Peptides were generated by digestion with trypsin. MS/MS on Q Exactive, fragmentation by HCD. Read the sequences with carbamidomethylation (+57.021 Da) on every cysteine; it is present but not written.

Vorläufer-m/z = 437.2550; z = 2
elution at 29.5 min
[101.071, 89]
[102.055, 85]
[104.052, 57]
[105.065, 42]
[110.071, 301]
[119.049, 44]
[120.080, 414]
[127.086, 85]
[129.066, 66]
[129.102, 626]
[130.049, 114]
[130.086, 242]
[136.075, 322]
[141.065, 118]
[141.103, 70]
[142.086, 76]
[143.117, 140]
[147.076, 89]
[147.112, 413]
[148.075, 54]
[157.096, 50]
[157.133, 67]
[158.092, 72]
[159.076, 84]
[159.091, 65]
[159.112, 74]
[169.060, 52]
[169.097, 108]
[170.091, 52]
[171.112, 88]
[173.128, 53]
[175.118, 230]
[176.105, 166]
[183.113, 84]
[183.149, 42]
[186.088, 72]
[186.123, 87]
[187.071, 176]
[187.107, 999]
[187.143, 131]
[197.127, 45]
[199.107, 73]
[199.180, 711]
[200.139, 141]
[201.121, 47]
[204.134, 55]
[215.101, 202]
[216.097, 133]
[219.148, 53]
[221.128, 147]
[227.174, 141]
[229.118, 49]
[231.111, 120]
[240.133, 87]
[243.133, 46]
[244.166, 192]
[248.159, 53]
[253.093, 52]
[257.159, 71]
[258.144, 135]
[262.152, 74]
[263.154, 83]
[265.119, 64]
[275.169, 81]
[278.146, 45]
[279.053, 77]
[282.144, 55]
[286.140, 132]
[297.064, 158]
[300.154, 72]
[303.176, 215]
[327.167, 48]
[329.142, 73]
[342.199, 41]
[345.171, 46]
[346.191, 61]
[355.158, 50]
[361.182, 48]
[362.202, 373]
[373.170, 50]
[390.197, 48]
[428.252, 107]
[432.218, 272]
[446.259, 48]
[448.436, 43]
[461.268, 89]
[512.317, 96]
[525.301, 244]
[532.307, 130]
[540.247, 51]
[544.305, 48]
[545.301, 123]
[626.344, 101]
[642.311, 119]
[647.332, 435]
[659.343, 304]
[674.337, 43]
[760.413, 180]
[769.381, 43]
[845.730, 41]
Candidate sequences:
1) ILNSPTTK | 60%
2) ILSGGDIAK | 35%
Precursor neutral mass: 872.495 Da
Fragment annotation, taking the likeliest candidate: y1-H2O (129.102), y1-NH3 (130.086), y1 (147.112), a2 (199.180), b2 (227.174), y2 (248.159), y5-H2O^2+ (258.144), int PTT-H2O (282.144), int SPT (286.140), int PTT (300.154), b4 (428.252), y4 (446.259), b5 (525.301), b6 (626.344), y6 (647.332), y7 (760.413)